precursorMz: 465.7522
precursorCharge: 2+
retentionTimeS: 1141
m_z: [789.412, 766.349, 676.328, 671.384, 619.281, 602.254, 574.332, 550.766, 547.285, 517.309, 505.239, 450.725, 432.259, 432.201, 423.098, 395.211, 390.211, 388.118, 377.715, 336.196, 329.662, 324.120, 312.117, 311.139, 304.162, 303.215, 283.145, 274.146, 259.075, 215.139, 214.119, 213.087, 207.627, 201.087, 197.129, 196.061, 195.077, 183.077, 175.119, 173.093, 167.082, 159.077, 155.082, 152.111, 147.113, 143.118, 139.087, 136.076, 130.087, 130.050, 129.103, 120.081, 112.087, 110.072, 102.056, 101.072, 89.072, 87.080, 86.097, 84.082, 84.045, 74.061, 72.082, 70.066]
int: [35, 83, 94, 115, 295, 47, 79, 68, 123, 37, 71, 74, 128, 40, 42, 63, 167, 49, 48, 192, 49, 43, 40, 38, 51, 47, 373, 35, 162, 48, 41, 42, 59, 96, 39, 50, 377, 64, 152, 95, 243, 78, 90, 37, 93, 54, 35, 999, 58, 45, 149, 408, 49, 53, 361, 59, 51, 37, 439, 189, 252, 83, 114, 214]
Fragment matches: 175.119 -> y1 +R, 517.309 -> y5, 574.332 -> y6 +G, 671.384 -> y7 +P, 336.196 -> y7^2, 159.077 -> b2 +TG, 377.715 -> y8-18^2, 74.061 -> a1, 70.066 -> imm(P), 72.082 -> imm(V), 112.087 -> imm(R-17)
Proposed sequence: TGTPGAVATR, 0.90
Modified residues: none
Calculated mass: 929.4930 Da
Precursor mass error: -3.4 ppm
Matched intensity: 15%
Backbone bonds with an ion: 5 of 9
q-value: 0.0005
From protein: Ras-related protein Rab-37 (RAB37, Q96AX2)
Location: 2-11
Species: Homo sapiens
Observed mass: 929.490 Da
Residues the ladder does not order: T1-G2, A6-T9
Probably co-isolated: EM[Oxidation]EAELEDERK, charge 3, m/z 465.54; its peaks: 147.113 -> y1, 303.215 -> y2, 432.259 -> y3, 547.285 -> y4, 676.328 -> y5, 789.412 -> y6

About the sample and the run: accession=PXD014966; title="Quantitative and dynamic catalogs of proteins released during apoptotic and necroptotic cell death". The sample material stems from Homo sapiens. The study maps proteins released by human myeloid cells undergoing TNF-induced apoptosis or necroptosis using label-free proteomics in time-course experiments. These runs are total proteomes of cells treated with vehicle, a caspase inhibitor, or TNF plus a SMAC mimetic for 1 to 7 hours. Conditions of this sample: time: 7 h; method: label-free. Cleaved with trypsin. Tandem mass spectra were obtained by HCD.